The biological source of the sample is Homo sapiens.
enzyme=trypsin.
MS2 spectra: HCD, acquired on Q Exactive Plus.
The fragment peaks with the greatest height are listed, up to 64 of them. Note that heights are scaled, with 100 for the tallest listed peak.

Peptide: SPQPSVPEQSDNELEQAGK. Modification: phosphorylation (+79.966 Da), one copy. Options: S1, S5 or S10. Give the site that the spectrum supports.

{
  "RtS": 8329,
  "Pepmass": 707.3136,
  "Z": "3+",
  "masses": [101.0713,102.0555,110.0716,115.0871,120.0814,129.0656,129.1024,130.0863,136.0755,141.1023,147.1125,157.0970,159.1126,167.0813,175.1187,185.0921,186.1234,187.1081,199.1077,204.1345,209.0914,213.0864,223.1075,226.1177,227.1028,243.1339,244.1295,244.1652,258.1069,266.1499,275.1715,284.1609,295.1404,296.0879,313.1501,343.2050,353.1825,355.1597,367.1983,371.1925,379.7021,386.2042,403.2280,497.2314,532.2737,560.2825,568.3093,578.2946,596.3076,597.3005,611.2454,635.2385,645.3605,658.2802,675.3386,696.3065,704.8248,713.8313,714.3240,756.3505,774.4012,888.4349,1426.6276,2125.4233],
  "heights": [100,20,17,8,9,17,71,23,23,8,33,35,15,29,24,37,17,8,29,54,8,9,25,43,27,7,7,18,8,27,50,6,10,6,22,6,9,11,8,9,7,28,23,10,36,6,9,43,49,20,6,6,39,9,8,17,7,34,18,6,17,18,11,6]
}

It sits on S10: SPQPSVPEQS[Phospho]DNELEQAGK. The evidence from b5 at 497.2314 and b6 at 596.3076 fits S10 and not S5. b2 at 185.0921, b3 at 313.1501 and b6 at 596.3076: consistent with S10, not with S1.

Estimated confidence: very strong, 99%
Assignments: 147.1125 y1 +K; 204.1345 y2 +G; 275.1715 y3 +A; 403.2280 y4 +Q; 532.2737 y5 +E; 645.3605 y6 +L; 774.4012 y7 +E; 888.4349 y8 +N; 185.0921 b2 +SP; 313.1501 b3 +Q; 497.2314 b5 +PS; 596.3076 b6 +V; 129.1024 y1-H2O; 130.0863 y1-NH3; 186.1234 y2-H2O; 187.1081 y2-NH3; 386.2042 y4-NH3; 1426.6276 y13-H3PO4; 713.8313 y13-H3PO4 2+; 167.0813 b2-H2O; 295.1404 b3-H2O; 578.2946 b6-H2O; 675.3386 b7-H2O; 157.0970 a2; 568.3093 a6; 129.0656 int(AG); 199.1077 int(PE-CO); 209.0914 int(PE-H2O); 226.1177 int(PQ); 227.1028 int(PE); 243.1339 int(EL); 258.1069 int(EQ); 266.1499 int(PSV-H2O); 284.1609 int(PSV); 353.1825 int(LEQ-H2O); 355.1597 int(PEQ); 371.1925 int(LEQ); 101.0713 Imm-Q; 102.0555 Imm-E